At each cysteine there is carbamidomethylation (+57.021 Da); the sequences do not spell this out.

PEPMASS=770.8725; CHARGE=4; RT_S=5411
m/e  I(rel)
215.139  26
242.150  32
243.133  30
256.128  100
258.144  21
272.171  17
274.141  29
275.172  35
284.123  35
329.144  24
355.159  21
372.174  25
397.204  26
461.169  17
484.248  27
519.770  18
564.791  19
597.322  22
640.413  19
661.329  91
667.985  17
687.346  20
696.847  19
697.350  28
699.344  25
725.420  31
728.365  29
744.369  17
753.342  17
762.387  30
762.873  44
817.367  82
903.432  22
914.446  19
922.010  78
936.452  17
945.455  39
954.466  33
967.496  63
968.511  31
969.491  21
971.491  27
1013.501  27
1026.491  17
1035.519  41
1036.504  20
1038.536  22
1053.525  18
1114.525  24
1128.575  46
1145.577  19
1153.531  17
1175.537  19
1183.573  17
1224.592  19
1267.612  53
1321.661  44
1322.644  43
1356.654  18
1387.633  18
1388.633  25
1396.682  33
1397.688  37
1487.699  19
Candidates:
#1 SSVVDDMVQSNHILYAPGEAPDHCVVIK [probable]
Modified residues: only the fixed ones | Elemental formula: C133H210N36O44S2 | Error: -4.3 ppm | Explained intensity: 31% | Backbone bonds with an ion: 8 of 27 | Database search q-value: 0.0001
Peak annotations:
256.13  b3-H2O
274.14  b3
284.12  internal PGE
355.16  internal APGE
461.17  internal VDDM
484.25  y8^2
519.77  y9^2
661.33  y12^2
696.85  y13^2
697.35  y13^2+i
903.43  y24^3
936.45  y25^3
967.50  y8
969.49  y26^3
1038.54  y9
1224.59  y11
1321.66  y12

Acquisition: The sample was sourced from Cricetulus griseus. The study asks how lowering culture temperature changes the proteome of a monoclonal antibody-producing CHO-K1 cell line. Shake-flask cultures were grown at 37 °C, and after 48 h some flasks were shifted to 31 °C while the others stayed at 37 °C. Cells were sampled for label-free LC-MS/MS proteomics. Sample conditions: strain: CHO-K1 (monoclonal antibody producing); material: cells; medium: SFM-II; treatment: temperature shift to 31 °C. Protease: trypsin. MS/MS on Orbitrap Eclipse, fragmentation by HCD.